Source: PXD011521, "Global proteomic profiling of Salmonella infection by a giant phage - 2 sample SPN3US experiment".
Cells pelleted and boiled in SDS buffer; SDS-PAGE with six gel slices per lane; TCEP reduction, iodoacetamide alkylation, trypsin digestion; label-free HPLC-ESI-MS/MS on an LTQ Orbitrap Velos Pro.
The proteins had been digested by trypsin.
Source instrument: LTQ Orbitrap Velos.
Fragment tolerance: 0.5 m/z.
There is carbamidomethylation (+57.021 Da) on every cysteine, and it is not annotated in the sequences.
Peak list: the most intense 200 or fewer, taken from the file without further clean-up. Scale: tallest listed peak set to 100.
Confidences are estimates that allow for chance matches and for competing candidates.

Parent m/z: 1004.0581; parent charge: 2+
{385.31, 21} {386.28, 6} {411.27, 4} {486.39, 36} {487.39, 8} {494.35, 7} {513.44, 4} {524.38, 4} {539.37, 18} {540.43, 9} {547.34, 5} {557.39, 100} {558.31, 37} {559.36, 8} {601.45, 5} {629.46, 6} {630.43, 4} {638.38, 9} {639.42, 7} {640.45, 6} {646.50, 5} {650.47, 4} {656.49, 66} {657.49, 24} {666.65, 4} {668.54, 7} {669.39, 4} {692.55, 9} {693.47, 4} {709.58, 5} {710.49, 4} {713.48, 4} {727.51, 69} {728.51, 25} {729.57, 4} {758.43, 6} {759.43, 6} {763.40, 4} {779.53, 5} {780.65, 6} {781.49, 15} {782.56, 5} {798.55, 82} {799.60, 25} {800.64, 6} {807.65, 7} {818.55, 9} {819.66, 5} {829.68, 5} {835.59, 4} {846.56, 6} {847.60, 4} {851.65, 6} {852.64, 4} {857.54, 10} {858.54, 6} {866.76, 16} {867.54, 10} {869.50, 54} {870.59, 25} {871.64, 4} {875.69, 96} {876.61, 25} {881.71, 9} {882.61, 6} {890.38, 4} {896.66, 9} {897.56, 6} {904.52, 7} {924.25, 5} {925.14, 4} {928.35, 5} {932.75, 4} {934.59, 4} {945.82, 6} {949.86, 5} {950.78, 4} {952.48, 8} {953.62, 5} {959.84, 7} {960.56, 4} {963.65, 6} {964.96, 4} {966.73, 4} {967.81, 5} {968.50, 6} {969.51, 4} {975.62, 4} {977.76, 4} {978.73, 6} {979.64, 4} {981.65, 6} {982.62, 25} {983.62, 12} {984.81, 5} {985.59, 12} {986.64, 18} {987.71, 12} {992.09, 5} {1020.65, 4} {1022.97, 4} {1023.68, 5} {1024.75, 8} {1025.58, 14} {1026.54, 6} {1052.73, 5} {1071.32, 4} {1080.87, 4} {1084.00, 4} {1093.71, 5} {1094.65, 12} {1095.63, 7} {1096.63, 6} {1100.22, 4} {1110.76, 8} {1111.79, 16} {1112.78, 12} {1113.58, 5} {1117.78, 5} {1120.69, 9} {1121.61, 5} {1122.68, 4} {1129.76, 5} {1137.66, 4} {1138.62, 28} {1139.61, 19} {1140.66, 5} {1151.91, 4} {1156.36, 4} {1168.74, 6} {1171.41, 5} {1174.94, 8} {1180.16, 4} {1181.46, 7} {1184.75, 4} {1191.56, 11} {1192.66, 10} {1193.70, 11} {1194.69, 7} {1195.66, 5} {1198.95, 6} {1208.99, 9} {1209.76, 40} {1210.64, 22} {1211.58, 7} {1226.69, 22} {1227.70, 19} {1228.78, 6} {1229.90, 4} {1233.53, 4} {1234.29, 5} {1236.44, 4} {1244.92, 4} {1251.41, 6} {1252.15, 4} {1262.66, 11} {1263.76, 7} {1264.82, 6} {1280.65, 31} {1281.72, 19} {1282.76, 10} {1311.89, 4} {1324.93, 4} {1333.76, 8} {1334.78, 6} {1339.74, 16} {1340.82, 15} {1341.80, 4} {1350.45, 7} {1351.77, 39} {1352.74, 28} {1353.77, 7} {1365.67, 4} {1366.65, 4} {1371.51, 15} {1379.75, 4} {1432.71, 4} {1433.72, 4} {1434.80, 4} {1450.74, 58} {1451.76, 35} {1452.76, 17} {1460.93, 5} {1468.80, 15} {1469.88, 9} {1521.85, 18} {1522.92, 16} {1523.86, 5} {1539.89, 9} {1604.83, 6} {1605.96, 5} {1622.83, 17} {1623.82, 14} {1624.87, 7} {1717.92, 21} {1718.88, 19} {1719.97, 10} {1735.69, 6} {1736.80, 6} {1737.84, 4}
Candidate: SGIPLAELDELAAAVATLPR (prob. 99%)
Molecular formula: C89H151N23O29
Precursor error: -1.6 ppm
Intensity explained: 63%
Cleavages seen: 14 of 19
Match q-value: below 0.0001
Peak labels:
385.31 y3
486.39 y4
557.39 y5
656.49 y6
727.51 y7
798.55 y8
869.50 y9
982.62 y10
1111.79 y11
1226.69 y12
1339.74 y13
1468.80 y14
1539.89 y15
875.69 y17^2
539.37 b6
781.49 b8
896.66 b9
1025.58 b10
1138.62 b11
1209.76 b12
1280.65 b13
1351.77 b14
1450.74 b15
1521.85 b16
1622.83 b17
1093.71 y11-H2O
1094.65 y11-NH3
650.47 b7-H2O
763.40 b8-H2O
1120.69 b11-H2O
1262.66 b13-H2O
1333.76 b14-H2O
1717.92 b18-H2O
386.28 y3 M+1
487.39 y4 M+1
540.43 b6 M+1
558.31 y5 M+1
657.49 y6 M+1
728.51 y7 M+1
782.56 b8 M+1
799.60 y8 M+1
870.59 y9 M+1
897.56 b9 M+1
983.62 y10 M+1
1026.54 b10 M+1
1095.63 y11-NH3 M+1
1112.78 y11 M+1
1121.61 b11-H2O M+1
1139.61 b11 M+1
1210.64 b12 M+1
1227.70 y12 M+1
1263.76 b13-H2O M+1
1281.72 b13 M+1
1334.78 b14-H2O M+1
1340.82 y13 M+1
1352.74 b14 M+1
1451.76 b15 M+1
1469.88 y14 M+1
1522.92 b16 M+1
1623.82 b17 M+1
1718.88 b18-H2O M+1